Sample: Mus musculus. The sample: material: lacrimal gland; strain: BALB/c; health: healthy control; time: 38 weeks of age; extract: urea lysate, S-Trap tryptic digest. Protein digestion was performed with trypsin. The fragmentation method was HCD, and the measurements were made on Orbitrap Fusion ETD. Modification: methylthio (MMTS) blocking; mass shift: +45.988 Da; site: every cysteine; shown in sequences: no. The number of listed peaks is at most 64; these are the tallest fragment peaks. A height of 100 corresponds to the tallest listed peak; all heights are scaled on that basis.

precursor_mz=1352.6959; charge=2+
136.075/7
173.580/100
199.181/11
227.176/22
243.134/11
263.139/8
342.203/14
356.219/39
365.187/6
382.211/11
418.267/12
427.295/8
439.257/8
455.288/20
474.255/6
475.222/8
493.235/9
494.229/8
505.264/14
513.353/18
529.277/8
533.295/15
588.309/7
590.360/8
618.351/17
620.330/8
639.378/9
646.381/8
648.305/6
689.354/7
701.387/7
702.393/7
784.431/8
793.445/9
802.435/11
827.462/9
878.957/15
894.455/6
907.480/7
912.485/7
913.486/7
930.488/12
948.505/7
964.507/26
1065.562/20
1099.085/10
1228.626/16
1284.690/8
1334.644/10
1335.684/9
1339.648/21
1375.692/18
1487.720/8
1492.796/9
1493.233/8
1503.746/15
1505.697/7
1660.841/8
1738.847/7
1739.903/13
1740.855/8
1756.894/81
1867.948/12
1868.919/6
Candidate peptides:
* ILEVYTTQPGVQFYTGNFLDGTLK (confidence 0.99)
Modified residues: none
Molecular formula: C126H190N28O38
Calculated mass: 2703.3796 Da
Matched intensity: 57%
Bonds covered: 15 of 23
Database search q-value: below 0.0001
Protein: Galactose mutarotase (Galm, Q8K157)
Measured neutral mass: 2703.377 Da
Residues the ladder does not order: T6-Q8, P9-V11, G21-K24
Interpreted peaks:
418.267,y4+
533.295,y5+
646.381,y6+
793.445,y7+
907.480,y8+
964.507,y9+
1065.562,y10+
1228.626,y11+
1375.692,y12+
1503.746,y13+
1756.894,y16+
878.957,y16++
227.176,b2+
356.219,b3+
455.288,b4+
618.351,b5+
948.505,b8+
1867.948,y17-NH3+
701.387,b6-H2O+
802.435,b7-H2O+
930.488,b8-H2O+
199.181,a2+
427.295,a4+
590.360,a5+
243.134,int LE
263.139,int VY
342.203,int LEV
382.211,int QPGV
494.229,int YTTQ
505.264,int LEVY
529.277,int PGVQF
136.075,immonium Y